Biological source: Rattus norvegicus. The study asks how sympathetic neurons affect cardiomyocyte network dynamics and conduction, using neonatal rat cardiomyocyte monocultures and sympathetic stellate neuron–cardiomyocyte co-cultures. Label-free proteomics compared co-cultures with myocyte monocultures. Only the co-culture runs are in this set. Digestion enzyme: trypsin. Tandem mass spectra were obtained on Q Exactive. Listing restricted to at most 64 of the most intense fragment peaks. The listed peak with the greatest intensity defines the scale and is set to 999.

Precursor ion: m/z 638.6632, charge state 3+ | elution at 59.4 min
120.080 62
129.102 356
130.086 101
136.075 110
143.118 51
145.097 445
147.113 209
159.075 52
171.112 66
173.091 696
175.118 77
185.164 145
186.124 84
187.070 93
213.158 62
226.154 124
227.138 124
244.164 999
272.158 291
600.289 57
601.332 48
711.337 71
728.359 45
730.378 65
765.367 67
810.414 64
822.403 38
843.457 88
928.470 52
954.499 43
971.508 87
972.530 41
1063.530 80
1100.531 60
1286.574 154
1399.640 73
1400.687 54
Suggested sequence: TAVLGEGDTVQLENKDPK
P(correct): 99%
Elemental formula: C81H136N22O31; Matched intensity: 80%; Bond coverage: 9 of 17; Source protein: Pirin (Pir, Q5M827); Position in protein: 217-234; Species: Rattus norvegicus
Assigned peaks:
120.080 62 ?
129.102 356 y1-H2O
130.086 101 y1-NH3
136.075 110 ?
143.118 51 internal AV-CO
145.097 445 a2
147.113 209 y1
159.075 52 internal GE-CO
171.112 66 internal AV
173.091 696 b2
175.118 77 ?
185.164 145 internal VL-CO
186.124 84 ?
187.070 93 internal GE
213.158 62 internal VL
226.154 124 y2-H2O
227.138 124 y2-NH3
244.164 999 y2
272.158 291 b3
600.289 57 ?
601.332 48 y5
711.337 71 ?
728.359 45 y13-NH3^2+
730.378 65 y6
765.367 67 y14^2+
810.414 64 ?
822.403 38 ?
843.457 88 y7
928.470 52 ?
954.499 43 y8-NH3
971.508 87 y8
972.530 41 ?
1063.530 80 ?
1100.531 60 ?
1286.574 154 ?
1399.640 73 ?
1400.687 54 ?